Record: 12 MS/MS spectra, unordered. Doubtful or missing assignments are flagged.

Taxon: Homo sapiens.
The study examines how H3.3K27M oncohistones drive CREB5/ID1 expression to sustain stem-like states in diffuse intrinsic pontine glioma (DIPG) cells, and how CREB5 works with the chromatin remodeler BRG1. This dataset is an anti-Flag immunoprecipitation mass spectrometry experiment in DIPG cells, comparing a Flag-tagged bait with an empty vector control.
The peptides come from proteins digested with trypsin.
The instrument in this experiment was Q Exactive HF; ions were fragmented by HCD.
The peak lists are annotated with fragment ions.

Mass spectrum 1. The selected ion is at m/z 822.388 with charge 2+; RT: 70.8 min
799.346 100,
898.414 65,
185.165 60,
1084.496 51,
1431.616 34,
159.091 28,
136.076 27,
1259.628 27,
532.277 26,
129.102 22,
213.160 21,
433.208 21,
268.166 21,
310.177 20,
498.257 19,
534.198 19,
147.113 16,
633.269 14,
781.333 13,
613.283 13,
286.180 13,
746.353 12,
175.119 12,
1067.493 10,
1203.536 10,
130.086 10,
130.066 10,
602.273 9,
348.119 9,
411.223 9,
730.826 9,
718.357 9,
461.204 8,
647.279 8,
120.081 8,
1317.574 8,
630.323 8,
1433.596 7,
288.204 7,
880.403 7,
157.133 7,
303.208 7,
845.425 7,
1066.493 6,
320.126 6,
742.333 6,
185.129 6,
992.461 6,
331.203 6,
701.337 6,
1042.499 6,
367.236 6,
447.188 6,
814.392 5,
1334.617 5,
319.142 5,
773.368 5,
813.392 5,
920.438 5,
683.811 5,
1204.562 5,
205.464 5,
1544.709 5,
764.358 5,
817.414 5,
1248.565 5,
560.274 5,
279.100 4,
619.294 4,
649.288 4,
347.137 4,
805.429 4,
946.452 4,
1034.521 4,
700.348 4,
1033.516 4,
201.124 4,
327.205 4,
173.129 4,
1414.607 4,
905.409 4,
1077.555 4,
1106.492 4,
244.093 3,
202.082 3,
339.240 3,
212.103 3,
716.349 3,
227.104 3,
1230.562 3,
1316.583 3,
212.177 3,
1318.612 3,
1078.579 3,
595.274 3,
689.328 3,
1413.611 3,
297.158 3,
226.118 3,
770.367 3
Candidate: none found
Measured neutral mass: 1642.761 Da

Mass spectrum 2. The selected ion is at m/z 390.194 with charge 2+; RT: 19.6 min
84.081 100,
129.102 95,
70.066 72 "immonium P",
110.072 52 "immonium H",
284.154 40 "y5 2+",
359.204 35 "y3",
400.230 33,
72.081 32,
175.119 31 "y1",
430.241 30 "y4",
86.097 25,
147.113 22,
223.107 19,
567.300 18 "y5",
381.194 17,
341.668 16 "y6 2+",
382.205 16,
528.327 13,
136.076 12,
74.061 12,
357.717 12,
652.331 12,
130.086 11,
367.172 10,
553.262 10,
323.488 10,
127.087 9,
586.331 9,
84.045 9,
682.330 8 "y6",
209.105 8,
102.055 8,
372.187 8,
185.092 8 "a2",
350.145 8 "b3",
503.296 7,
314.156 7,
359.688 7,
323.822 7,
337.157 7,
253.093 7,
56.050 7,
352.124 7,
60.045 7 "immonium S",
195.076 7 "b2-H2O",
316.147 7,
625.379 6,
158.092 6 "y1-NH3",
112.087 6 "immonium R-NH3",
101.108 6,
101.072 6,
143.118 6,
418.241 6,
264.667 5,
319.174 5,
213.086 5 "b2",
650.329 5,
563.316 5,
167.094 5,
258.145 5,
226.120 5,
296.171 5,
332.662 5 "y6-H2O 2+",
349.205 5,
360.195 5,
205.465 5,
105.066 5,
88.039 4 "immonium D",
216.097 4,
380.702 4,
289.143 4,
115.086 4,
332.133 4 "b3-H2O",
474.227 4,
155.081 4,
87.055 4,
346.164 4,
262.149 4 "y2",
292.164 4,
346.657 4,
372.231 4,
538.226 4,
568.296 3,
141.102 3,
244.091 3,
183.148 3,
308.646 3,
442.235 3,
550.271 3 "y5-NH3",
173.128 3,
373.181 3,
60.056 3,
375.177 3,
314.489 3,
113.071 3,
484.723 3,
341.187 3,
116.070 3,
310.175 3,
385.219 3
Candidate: PDHAPSR, high, 99%
Explained intensity: 32% | Backbone bonds with an ion: 6 of 6 | Organism: Homo sapiens | Measured neutral mass: 778.373 Da

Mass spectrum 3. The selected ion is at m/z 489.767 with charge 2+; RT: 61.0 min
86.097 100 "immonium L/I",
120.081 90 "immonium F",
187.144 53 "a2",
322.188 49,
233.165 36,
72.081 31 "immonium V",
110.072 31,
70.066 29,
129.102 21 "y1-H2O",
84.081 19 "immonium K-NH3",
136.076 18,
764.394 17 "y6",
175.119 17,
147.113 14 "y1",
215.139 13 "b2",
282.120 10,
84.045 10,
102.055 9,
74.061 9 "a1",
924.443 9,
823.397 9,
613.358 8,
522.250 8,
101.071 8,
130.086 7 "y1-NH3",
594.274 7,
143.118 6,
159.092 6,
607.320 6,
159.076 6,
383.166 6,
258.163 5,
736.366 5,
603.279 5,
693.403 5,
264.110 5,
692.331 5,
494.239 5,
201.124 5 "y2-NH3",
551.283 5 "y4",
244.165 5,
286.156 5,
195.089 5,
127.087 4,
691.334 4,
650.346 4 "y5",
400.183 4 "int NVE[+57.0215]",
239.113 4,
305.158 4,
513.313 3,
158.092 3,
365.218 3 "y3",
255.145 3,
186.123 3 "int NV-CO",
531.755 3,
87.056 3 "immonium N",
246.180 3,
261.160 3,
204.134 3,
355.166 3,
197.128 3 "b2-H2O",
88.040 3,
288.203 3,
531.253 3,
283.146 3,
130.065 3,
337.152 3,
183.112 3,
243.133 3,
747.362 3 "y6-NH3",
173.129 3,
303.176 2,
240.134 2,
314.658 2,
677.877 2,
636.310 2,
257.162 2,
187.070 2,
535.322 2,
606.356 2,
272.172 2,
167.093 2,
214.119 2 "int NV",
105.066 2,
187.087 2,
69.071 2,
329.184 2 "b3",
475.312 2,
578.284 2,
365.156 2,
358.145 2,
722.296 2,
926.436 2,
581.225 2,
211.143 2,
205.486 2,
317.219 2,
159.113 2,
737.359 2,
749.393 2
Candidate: TINVE[+57.0215]FAK, medium, 65%
Measured neutral mass: 977.519 Da

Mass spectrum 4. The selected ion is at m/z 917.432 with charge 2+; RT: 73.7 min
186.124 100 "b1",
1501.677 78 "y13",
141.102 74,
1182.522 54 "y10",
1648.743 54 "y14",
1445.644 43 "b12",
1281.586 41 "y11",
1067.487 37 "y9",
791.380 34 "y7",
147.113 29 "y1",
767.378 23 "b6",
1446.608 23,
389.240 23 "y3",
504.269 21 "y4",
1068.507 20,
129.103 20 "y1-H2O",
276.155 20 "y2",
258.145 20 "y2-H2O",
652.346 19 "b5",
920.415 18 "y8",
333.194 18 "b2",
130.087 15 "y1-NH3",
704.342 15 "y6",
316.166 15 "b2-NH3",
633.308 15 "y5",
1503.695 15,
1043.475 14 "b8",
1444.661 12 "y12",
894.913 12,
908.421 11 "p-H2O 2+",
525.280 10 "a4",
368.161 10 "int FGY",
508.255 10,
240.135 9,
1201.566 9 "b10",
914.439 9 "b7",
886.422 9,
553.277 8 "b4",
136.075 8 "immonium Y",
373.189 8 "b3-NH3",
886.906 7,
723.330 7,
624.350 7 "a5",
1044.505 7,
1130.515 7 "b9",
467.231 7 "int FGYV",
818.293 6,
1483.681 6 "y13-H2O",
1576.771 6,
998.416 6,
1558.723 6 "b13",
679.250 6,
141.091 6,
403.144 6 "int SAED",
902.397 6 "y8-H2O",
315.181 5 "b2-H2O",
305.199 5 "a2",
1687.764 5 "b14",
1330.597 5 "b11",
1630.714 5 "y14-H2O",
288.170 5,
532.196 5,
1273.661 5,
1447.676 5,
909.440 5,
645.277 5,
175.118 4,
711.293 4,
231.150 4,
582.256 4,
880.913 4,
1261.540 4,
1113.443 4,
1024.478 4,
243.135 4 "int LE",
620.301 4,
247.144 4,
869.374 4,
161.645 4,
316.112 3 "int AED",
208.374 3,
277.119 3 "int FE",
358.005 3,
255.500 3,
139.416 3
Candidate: [+57.0215]-KFGYVDFESAEDLEK, medium, 70% or K[+57.0215]FGYVDFESAEDLEK, very low, 20%
Organism: Homo sapiens | Measured neutral mass: 1832.849 Da

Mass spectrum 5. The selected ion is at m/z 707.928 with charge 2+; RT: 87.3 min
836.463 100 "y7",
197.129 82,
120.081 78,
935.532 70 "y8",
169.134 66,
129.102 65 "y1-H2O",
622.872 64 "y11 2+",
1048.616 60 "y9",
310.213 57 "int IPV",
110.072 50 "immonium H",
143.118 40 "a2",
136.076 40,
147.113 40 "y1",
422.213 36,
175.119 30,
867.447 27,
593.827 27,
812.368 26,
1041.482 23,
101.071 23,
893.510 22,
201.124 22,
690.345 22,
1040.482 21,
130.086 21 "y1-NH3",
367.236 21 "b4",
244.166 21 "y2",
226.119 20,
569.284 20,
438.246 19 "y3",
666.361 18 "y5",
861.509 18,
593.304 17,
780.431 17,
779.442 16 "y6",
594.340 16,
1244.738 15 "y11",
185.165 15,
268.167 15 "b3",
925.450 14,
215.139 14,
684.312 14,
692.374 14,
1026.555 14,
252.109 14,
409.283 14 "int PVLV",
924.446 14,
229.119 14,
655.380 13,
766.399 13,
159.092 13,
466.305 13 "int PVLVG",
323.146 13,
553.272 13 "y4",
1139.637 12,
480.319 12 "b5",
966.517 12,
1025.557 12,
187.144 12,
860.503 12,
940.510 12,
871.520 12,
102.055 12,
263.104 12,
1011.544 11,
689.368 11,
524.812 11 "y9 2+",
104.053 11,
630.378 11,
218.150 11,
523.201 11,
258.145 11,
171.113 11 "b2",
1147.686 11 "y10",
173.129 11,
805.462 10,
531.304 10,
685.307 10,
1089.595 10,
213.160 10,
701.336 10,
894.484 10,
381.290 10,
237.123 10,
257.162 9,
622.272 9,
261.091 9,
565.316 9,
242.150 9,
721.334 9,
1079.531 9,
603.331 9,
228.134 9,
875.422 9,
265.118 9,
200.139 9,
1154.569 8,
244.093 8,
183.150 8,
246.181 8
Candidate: GIPVLVGLLDH[+57.0215]PK, medium, 75%
Measured neutral mass: 1413.841 Da

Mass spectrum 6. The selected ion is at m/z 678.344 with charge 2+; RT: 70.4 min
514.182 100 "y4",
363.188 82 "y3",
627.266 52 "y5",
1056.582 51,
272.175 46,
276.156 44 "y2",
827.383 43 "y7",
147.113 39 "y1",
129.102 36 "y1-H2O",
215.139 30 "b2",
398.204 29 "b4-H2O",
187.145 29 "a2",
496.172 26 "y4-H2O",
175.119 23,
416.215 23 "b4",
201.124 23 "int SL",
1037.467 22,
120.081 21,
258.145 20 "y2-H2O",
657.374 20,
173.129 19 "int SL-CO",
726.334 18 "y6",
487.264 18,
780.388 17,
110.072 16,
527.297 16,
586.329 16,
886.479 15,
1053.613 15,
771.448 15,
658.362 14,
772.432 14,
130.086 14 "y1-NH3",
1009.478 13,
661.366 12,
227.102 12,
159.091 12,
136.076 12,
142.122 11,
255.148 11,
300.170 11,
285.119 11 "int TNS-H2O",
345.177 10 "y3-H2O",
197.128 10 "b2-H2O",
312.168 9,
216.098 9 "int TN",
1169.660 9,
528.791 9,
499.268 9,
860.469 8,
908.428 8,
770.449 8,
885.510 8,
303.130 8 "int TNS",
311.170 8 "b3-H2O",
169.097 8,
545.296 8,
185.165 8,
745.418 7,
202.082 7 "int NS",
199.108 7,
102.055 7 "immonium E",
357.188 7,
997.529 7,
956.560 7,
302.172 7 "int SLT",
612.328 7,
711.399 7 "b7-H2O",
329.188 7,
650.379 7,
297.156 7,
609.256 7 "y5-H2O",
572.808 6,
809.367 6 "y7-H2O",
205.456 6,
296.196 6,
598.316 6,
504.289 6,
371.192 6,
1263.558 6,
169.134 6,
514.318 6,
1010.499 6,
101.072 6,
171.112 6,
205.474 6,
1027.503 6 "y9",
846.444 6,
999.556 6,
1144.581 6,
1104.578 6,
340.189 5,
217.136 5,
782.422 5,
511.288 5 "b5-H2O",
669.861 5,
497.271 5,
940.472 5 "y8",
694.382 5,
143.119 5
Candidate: ITNSLTVLC[+47.9847]SEK, fairly high, 90%
Explained intensity: 50% | Backbone bonds with an ion: 10 of 11 | Organism: Homo sapiens | Measured neutral mass: 1354.673 Da

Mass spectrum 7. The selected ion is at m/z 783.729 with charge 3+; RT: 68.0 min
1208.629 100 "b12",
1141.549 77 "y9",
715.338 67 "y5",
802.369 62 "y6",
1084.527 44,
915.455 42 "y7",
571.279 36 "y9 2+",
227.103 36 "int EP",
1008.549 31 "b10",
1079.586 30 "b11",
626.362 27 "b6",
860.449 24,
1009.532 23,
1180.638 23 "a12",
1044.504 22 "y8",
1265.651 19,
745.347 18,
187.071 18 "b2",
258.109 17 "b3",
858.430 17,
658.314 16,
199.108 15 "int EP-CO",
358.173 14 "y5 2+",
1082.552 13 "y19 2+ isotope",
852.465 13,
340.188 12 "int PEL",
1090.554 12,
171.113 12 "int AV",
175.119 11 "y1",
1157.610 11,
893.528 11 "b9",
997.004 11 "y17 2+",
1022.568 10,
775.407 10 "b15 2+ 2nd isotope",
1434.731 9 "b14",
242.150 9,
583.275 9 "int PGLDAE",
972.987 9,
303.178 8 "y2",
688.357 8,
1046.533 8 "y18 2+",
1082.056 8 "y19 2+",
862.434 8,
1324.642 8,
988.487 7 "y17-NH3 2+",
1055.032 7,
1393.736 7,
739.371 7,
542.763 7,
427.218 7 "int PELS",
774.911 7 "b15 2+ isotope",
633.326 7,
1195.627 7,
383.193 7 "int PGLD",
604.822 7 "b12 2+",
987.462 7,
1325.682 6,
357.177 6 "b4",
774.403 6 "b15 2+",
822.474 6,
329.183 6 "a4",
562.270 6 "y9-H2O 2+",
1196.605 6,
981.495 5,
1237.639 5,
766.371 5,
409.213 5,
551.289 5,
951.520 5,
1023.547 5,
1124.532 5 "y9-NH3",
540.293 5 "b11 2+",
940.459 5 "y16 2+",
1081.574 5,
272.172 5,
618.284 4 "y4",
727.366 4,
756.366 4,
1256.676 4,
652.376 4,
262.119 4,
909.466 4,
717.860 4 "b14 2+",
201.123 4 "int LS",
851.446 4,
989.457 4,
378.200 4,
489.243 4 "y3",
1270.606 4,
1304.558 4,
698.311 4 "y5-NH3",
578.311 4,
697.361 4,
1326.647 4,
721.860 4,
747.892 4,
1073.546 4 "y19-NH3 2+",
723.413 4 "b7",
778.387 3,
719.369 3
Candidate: GEAVLRPGLDAEPELSPEE[+57.0215]QR, medium, 65% or GEAVLRPGLDAEPELSPE[+57.0215]EQR, very low, 5%
Measured neutral mass: 2348.165 Da

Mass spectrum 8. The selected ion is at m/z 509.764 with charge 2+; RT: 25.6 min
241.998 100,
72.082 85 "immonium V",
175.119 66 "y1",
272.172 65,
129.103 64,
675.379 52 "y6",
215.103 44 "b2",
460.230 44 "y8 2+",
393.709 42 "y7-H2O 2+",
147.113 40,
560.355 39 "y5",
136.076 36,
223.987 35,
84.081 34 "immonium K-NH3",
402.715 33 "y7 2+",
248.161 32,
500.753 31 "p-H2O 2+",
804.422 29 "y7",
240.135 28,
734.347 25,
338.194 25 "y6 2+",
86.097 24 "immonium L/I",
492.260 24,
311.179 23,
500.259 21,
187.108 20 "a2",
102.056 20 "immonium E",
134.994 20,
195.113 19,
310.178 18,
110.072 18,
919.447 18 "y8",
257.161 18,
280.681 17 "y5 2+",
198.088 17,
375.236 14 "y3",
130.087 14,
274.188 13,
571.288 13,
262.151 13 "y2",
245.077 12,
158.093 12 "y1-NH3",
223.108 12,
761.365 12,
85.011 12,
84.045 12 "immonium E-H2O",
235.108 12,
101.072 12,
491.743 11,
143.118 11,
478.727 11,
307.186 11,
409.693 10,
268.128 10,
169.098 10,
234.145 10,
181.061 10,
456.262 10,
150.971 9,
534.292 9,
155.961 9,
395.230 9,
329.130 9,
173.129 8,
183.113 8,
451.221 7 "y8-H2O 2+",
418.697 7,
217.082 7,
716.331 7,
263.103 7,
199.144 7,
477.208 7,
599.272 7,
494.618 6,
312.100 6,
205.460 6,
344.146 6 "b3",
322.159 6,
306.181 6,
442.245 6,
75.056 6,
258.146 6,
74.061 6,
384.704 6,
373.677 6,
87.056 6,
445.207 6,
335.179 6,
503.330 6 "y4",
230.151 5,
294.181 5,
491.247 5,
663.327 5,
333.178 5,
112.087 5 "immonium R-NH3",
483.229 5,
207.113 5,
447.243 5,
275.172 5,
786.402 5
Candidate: VDEN[+0.9840]GKISR, high, 99%
Explained intensity: 40% | Backbone bonds with an ion: 8 of 8 | Organism: Homo sapiens | Measured neutral mass: 1017.513 Da

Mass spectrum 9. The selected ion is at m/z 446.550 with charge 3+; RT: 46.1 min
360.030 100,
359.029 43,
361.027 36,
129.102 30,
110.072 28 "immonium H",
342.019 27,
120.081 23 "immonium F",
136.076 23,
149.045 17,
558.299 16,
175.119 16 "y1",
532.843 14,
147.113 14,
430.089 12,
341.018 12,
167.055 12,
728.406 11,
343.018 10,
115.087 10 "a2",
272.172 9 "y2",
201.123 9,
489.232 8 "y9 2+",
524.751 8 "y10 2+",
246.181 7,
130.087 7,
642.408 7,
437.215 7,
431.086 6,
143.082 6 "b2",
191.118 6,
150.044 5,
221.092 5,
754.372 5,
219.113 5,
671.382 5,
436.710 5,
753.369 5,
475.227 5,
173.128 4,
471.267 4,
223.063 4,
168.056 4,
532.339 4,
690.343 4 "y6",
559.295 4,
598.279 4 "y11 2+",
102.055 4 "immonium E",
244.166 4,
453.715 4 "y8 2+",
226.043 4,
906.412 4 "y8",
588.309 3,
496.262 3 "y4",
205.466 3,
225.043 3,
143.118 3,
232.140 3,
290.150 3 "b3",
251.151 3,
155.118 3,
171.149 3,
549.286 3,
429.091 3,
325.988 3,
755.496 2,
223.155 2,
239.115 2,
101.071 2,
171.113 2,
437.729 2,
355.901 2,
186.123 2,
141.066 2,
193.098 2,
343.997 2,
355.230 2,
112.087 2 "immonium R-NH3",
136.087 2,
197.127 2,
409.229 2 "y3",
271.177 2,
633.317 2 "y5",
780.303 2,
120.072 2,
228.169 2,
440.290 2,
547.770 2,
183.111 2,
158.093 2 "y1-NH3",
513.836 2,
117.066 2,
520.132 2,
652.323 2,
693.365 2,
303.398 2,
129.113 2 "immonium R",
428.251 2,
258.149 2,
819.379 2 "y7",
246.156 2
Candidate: AAFAASEGHSHPR, high, 99%
Explained intensity: 19% | Backbone bonds with an ion: 11 of 12 | Measured neutral mass: 1336.628 Da

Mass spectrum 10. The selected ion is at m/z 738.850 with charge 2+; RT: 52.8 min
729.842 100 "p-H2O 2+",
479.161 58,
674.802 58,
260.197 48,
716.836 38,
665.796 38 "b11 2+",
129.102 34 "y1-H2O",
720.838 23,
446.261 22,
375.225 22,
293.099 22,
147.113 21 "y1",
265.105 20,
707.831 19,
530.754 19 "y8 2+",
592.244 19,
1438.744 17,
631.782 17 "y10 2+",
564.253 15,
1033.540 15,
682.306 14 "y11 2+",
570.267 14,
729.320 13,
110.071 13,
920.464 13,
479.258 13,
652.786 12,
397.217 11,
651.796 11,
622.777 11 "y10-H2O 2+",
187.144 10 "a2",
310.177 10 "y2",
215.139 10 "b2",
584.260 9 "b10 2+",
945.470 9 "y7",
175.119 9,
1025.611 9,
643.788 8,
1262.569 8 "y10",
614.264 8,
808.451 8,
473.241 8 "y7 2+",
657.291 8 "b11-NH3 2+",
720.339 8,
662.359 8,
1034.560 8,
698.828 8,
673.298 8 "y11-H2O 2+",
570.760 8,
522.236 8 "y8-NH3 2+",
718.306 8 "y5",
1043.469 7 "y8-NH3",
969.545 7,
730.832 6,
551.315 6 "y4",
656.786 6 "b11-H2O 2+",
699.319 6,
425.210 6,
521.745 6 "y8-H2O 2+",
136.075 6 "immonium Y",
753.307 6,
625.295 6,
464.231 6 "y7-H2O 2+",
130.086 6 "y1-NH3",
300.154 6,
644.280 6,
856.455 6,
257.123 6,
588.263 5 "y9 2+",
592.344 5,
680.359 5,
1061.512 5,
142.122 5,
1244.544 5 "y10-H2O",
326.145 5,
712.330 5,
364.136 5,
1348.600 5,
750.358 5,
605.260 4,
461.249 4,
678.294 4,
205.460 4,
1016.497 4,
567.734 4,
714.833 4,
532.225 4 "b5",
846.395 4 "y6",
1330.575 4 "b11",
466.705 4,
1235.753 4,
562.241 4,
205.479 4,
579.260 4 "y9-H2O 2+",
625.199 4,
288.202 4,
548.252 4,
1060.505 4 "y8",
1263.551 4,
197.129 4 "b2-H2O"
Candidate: LTSDDVKEQIYK with a calcium ion in place of two protons (+37.947 Da) (unlocalised), fairly high, 90%
Organism: Homo sapiens | Measured neutral mass: 1475.685 Da

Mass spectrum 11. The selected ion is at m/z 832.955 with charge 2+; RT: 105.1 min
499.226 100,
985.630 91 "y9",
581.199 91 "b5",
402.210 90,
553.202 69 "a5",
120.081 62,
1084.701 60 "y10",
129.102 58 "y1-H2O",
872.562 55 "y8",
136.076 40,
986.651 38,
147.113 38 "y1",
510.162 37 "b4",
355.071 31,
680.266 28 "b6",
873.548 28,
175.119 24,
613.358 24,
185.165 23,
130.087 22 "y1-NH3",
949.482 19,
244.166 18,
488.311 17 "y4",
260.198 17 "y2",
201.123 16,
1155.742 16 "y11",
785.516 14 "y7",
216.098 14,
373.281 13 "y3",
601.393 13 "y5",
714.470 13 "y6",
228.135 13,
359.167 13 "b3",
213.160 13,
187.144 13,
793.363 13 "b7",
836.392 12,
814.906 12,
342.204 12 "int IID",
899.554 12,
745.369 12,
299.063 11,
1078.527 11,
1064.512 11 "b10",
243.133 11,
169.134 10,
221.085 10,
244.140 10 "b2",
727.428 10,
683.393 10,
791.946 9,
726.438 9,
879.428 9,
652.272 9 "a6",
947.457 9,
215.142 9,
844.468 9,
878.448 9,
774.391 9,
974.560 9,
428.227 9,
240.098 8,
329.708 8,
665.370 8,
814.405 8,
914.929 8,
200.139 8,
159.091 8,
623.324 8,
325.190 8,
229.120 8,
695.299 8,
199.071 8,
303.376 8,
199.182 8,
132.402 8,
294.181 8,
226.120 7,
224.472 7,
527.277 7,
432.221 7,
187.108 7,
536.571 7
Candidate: SRDC[+47.9847]AVLSAIIDLIK, fairly high, 90%
Explained intensity: 43% | Backbone bonds with an ion: 13 of 14 | Organism: Homo sapiens | Measured neutral mass: 1663.895 Da

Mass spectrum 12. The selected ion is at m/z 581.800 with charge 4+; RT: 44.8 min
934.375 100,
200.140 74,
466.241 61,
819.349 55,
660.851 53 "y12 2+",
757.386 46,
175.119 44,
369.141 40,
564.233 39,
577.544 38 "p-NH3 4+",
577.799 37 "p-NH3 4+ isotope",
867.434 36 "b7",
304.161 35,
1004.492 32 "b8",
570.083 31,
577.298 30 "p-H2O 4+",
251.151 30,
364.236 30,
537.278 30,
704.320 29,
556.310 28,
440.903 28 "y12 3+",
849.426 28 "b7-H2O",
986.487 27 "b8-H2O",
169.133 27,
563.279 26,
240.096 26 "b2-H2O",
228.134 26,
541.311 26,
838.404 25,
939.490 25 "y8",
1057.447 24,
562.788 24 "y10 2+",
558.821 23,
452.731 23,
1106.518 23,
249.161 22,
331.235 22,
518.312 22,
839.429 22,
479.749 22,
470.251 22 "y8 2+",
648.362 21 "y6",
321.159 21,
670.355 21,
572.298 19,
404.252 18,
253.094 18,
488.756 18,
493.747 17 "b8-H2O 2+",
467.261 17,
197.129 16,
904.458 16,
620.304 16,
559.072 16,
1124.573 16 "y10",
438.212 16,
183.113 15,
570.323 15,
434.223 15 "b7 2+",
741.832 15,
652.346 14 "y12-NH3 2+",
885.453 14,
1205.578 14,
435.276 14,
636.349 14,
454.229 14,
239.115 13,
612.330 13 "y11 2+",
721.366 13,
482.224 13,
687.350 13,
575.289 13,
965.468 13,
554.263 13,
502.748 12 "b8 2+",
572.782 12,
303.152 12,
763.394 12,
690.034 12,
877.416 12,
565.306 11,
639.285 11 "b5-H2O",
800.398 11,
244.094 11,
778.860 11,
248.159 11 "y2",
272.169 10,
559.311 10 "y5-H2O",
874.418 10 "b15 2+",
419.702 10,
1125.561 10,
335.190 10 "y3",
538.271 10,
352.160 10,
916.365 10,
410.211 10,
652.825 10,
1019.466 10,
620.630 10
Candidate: EQDQRPLHPVANPH[+57.0215]AEISTK, low, 40%
Measured neutral mass: 2323.171 Da